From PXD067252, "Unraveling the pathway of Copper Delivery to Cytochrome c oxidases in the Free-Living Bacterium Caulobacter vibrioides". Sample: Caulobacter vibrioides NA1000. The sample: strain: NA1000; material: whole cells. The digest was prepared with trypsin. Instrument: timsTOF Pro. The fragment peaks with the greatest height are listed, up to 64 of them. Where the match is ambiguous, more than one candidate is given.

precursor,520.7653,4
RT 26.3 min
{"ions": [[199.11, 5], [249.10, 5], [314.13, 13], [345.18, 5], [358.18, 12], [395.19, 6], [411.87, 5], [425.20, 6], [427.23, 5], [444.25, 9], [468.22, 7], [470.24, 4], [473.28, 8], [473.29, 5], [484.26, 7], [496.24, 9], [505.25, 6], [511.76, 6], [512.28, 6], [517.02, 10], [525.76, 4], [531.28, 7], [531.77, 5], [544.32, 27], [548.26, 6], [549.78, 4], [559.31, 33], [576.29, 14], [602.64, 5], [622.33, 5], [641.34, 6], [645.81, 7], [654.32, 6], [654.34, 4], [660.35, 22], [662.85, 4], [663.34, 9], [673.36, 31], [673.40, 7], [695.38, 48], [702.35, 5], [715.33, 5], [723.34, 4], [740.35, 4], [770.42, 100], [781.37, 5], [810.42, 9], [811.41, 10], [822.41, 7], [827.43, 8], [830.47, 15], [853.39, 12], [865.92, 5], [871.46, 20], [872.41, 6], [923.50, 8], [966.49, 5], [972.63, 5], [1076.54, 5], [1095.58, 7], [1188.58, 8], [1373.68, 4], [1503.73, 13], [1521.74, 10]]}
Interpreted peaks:
y5	559.31
y6 +T	660.35
y8 +GI	830.47
y9^2 +H	484.26
b13	1521.74
b4-H2O	505.25
b5-H2O	576.29
b7-H2O	853.39
b9-H2O^2	548.26
b13-H2O	1503.73
PES internal	314.13
ID: EKQHAYNLEHGITPESVK [fairly confident]
PTMs: none; Chemical formula: C91H142N26O30; Theoretical neutral mass: 2079.0385 Da; Share of listed intensity explained: 22%; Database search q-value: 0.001; Taxon: Caulobacter vibrioides; Observed mass: 2079.032 Da; Stretches of unproven order: E1-E9, G11-I12, P14-K18